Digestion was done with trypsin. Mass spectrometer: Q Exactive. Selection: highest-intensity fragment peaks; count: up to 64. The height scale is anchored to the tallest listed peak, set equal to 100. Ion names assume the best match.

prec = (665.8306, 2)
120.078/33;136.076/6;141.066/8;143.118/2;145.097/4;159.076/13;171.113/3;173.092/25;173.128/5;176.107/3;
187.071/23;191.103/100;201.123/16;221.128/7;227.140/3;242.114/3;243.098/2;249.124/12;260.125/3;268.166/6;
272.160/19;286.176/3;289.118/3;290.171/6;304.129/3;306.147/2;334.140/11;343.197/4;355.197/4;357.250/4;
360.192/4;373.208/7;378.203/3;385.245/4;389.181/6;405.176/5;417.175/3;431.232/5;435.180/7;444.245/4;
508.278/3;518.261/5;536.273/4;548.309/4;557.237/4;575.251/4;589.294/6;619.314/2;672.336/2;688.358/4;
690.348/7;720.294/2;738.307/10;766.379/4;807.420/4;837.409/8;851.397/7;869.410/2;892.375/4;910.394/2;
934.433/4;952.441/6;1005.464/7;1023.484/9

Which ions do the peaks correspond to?
191.103 y2, 290.171 y3, 187.071 b2, 334.140 b3, 869.410 b8, 173.092 y2-H2O, 272.160 y3-H2O, 343.197 y4-H2O, 444.245 y5-H2O, 417.175 b4-H2O, 575.251 b6-H2O, 738.307 b7-H2O, 851.397 b8-H2O, 952.441 b9-H2O, 1023.484 b10-H2O, 159.076 a2, 306.147 a3, 143.118 int AV-CO, 171.113 int AV, 173.128 int VT-CO, 201.123 int VT, 221.128 int FT-CO, 242.114 int TGT-H2O, 249.124 int FT, 260.125 int TGT, 268.166 int ITA-H2O, 286.176 int ITA, 360.192 int TYI-H2O, 373.208 int TAVT, 378.203 int TYI, 385.245 int ITAV, 136.076 imm Y

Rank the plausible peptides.
GEFTGTYITAVTA - very high